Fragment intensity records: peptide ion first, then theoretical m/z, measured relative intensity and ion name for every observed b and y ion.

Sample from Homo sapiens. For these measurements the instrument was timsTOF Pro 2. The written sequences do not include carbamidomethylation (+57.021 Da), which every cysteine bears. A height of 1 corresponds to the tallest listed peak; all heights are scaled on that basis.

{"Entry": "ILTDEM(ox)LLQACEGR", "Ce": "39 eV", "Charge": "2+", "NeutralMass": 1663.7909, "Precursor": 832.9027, "peak_mz": [328.223,443.250,521.214,592.251,719.328,720.309,832.412,833.393,946.477,1093.513,1144.592,1438.630], "intensity": [0.77,0.98,1.00,0.85,0.51,0.56,0.39,0.93,0.69,0.86,0.54,0.66], "assignment": ["b3","b4","y4","y5","b6","y6","b7","y7","y8","y9","b10","y12"]}

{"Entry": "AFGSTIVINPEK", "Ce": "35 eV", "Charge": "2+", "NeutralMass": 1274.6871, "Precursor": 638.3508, "peak_mz": [276.134,276.155,373.208,464.214,487.251,577.298,600.335,676.366,699.404,812.488,913.535,1000.546,1000.567,1057.589], "intensity": [0.81,0.22,0.58,0.56,0.78,0.70,0.62,0.31,1.00,0.46,0.68,0.58,0.40,0.40], "assignment": ["b3","y2","y3","b5","y4","b6","y5","b7","y6","y7","y8","b10","y9","y10"]}

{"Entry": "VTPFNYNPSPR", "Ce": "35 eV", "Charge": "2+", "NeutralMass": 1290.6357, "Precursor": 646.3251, "peak_mz": [272.172,456.257,570.299,733.363,847.406,994.474,1091.527], "intensity": [0.47,0.48,0.67,0.19,1.00,0.36,0.20], "assignment": ["y2","y4","y5","y6","y7","y8","y9"]}

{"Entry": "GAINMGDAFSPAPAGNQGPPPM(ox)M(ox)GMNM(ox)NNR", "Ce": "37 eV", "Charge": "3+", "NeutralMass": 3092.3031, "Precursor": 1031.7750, "peak_mz": [403.205,487.233,659.282,664.283,719.291,730.319,747.801,877.387,897.363,932.881,964.419,981.408,1065.453,1132.509,1300.599], "intensity": [0.60,0.79,0.22,0.70,0.52,1.00,0.54,0.49,0.96,0.59,0.15,0.71,0.52,0.42,0.63], "assignment": ["y3","b5","b7","y5","y12²⁺","b8","y13²⁺","b9","y16²⁺","y17²⁺","b10","y18²⁺","y20²⁺","b12","b14"]}

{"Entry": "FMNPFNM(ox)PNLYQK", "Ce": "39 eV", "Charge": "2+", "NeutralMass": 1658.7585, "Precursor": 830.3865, "peak_mz": [275.171,393.159,438.235,490.212,551.319,637.280,751.323,762.414,898.359,909.450,1023.493,1109.454,1170.561,1267.614], "intensity": [0.44,0.96,0.95,0.53,0.62,0.46,0.52,0.86,0.62,1.00,0.53,0.35,0.59,0.16], "assignment": ["y2","b3","y3","b4","y4","b5","b6","y6","b7","y7","y8","b9","y9","y10"]}